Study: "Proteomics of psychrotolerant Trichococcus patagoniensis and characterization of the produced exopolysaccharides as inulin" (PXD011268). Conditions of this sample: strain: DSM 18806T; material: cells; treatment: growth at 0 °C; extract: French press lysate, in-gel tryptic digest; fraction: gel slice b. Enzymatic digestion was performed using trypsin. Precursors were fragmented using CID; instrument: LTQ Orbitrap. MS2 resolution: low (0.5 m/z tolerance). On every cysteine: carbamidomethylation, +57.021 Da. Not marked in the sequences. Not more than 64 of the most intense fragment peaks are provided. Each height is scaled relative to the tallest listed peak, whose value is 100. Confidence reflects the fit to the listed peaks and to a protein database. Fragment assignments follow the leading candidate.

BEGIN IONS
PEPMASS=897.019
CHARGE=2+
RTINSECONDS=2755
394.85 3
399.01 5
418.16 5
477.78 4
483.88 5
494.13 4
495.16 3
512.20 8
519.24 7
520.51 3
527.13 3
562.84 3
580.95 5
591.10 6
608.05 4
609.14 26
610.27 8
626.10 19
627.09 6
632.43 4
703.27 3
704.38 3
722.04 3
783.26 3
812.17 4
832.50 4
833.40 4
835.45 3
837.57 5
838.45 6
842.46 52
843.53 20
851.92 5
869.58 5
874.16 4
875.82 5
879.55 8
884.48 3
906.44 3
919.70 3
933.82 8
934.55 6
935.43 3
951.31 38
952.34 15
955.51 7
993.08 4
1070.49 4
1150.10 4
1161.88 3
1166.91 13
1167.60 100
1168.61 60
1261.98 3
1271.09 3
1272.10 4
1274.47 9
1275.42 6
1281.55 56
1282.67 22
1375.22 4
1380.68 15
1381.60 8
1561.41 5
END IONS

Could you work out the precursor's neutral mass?
A neutral mass of 1792.023 Da follows from (m/z − 1.00728) × 2.

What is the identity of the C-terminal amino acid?
It is arginine (R).

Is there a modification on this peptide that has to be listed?
No.

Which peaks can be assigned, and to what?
{"y4": 418.16, "y5 +T": 519.24, "y8 +PLI": 842.46, "y9 +I": 955.51, "y10 +D": 1070.49, "y11 +P": 1167.60, "y12 +N": 1281.55, "y13 +V": 1380.68, "b5": 512.20, "b6 +N": 626.10, "b8 +PD": 838.45, "b9 +I": 951.31, "b12 +PLI": 1274.47, "b5-H2O": 494.13, "b6-NH3": 609.14, "b6-NH3 isotope": 610.27, "b6 isotope": 627.09, "y8 isotope": 843.53, "b9 isotope": 952.34, "y11 isotope": 1168.61, "b12 isotope": 1275.42, "y12 isotope": 1282.67, "y13 isotope": 1381.60}

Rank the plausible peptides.
1. LGLEVNPDIPLITSVGR (confidence 0.99)

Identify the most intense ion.
Ion y11 is the peak at m/z 1167.60: the last 11 residues (PDIPLITSVGR), charge 1+.

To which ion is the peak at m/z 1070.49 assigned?
The ion observed at m/z 1070.49 is y10. It represents the last 10 residues (DIPLITSVGR), charge 1+.

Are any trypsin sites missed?
Missed sites: 0.